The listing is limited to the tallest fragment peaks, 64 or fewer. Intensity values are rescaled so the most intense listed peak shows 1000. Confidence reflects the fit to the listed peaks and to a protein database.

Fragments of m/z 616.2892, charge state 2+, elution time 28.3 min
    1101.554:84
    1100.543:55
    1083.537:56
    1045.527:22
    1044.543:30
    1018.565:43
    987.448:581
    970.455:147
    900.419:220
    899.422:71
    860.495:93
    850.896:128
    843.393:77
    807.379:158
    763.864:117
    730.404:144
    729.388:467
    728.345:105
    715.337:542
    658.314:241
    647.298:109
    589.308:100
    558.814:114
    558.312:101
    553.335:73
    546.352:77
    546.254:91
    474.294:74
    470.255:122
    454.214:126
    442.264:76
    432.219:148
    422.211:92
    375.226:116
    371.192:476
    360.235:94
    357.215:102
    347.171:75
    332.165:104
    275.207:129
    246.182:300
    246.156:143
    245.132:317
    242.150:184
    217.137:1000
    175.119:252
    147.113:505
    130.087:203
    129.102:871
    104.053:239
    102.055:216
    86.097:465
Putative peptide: MLSGQGPEGEAR
ID confidence: 99%
Chemical formula: C49H82N16O19S | Precursor mass error: -2.0 ppm | Backbone bonds with an ion: 9 of 11 | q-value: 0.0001 | Taxon: Mus musculus | Precursor neutral mass: 1230.564 Da | Stretches of unproven order: P7-E8, G9-E10
Matched peaks:
    1101.554:84 none
    1100.543:55 y11
    1083.537:56 none
    1045.527:22 none
    1044.543:30 none
    1018.565:43 none
    987.448:581 y10
    970.455:147 none
    900.419:220 y9
    899.422:71 none
    860.495:93 none
    850.896:128 none
    843.393:77 y8
    807.379:158 none
    763.864:117 none
    730.404:144 none
    729.388:467 none
    728.345:105 none
    715.337:542 y7
    658.314:241 y6
    647.298:109 none
    589.308:100 none
    558.814:114 none
    558.312:101 none
    553.335:73 none
    546.352:77 none
    546.254:91 none
    474.294:74 none
    470.255:122 none
    454.214:126 none
    442.264:76 none
    432.219:148 y4
    422.211:92 none
    375.226:116 none
    371.192:476 none
    360.235:94 none
    357.215:102 none
    347.171:75 none
    332.165:104 b3
    275.207:129 none
    246.182:300 none
    246.156:143 y2
    245.132:317 b2
    242.150:184 none
    217.137:1000 a2
    175.119:252 y1
    147.113:505 none
    130.087:203 none
    129.102:871 none
    104.053:239 Imm-M
    102.055:216 Imm-E
    86.097:465 Imm-L/I

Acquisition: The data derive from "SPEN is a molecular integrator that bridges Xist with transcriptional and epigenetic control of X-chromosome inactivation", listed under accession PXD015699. Source species: Mus musculus. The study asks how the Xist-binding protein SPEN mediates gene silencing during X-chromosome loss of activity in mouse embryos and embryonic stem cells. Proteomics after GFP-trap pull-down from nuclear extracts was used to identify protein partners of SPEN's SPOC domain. Recorded for this sample: material: nuclear extract; extract: GFP-trap immunoprecipitate. The proteins underwent trypsin digestion. MS/MS on Q Exactive HF-X, fragmentation by HCD.